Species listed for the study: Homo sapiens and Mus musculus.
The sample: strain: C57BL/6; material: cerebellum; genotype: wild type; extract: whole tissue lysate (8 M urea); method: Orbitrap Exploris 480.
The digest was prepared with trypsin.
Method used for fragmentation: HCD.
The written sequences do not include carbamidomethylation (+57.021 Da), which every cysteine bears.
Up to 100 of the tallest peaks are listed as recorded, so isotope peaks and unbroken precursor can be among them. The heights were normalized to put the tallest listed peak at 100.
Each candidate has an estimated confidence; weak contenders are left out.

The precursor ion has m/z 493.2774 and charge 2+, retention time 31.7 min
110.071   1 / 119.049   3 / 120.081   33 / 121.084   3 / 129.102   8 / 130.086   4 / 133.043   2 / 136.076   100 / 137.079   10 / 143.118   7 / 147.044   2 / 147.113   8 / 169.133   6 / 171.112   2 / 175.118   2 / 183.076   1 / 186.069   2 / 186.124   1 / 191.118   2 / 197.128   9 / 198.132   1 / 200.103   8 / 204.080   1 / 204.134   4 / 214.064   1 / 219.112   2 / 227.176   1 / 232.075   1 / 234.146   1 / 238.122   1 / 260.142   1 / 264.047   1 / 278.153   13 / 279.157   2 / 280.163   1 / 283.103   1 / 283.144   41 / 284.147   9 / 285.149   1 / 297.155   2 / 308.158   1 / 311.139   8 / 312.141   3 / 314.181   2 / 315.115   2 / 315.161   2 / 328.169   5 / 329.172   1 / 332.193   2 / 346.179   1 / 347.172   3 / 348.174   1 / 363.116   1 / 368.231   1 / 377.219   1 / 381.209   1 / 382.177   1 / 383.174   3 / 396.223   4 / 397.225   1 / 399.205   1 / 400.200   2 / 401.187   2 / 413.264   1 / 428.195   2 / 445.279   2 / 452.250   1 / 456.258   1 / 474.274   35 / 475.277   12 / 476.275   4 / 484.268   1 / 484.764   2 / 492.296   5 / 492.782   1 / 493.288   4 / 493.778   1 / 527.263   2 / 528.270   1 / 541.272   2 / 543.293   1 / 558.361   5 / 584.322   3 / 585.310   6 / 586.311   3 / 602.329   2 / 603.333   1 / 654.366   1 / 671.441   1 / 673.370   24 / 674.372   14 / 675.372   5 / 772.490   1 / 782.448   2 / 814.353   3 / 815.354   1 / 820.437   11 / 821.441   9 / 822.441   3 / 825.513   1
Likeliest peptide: no confident match
Neutral mass: 984.540 Da